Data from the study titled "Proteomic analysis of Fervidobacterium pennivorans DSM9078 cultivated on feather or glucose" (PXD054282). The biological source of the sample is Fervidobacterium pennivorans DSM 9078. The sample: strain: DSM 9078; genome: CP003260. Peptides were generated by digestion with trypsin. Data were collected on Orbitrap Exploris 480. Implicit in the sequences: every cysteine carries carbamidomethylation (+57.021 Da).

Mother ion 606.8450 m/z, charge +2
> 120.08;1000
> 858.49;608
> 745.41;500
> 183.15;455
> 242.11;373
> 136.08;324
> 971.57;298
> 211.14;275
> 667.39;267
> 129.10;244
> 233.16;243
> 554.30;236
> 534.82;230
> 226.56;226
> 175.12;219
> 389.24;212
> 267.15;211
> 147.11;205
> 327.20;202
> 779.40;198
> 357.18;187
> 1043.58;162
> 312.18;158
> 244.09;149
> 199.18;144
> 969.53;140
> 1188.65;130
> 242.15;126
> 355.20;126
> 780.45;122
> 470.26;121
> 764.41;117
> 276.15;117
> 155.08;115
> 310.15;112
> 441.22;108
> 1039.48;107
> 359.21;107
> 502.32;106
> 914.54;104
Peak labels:
y1 +K: 147.11
y2 +E: 276.15
y3 +L: 389.24
y4 +I: 502.32
y6 +NE: 745.41
y7 +I: 858.49
y8 +L: 971.57
y9^2 +P: 534.82
b3 +SGP: 242.11
b4 +L: 355.20
y1-H2O: 129.10
a4: 327.20
int. INE: 357.18
int. LINE: 470.26
Leading candidate: SGPLINEILEK (prob. 99%)
Chemical formula: C54H93N13O18
Monoisotopic mass: 1211.6762 Da
Bonds covered: 8 of 10
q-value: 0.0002
Protein match: tRNA nucleotidyltransferase/poly(A) polymerase (Ferpe_1431, H9UDA9)
Protein positions: 842-852
Taxon: Fervidobacterium pennivorans
Precursor neutral mass: 1211.675 Da
Order not shown by the fragments: S1-G2, N6-E7
Apparently also in the isolation window: TAHVAELGMEIILEHR/3 at m/z 606.99, with y1 175.12, y2 312.18, y3 441.22, y4 554.30, y5 667.39, b8 779.40